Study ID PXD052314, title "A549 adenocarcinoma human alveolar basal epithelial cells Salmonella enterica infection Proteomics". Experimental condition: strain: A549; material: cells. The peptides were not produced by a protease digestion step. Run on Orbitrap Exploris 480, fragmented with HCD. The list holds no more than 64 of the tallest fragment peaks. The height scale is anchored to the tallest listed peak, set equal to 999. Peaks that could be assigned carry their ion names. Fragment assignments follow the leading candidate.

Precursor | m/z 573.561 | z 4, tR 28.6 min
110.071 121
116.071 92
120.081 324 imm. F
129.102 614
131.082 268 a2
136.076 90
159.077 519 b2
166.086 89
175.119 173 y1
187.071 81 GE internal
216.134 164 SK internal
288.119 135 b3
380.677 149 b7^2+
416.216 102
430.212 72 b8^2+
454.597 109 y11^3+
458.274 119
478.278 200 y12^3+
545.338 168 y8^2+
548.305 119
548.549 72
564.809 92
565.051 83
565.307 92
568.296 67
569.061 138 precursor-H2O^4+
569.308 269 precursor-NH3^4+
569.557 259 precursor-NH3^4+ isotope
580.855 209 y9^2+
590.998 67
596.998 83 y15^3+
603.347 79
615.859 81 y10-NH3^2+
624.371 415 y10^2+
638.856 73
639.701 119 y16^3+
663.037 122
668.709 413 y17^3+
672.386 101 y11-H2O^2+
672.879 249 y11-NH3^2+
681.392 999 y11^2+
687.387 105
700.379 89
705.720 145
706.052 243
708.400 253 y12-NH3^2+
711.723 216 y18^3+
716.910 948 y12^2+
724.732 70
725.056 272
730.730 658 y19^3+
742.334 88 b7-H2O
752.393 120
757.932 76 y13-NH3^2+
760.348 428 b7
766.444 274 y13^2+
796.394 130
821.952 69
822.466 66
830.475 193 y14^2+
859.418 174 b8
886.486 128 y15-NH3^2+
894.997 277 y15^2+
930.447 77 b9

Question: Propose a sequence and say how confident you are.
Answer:
#1 TGESKEQVANSAFVERVRKR	high, 99%

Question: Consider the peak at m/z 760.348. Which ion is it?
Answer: The peak at m/z 760.348 is the ion b7, which here means the first 7 residues (TGESKEQ), charge 1+.

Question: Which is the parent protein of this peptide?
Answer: Heat shock protein HSP 90-beta (HSP90AB1, P08238, Homo sapiens), residues 487 to 506.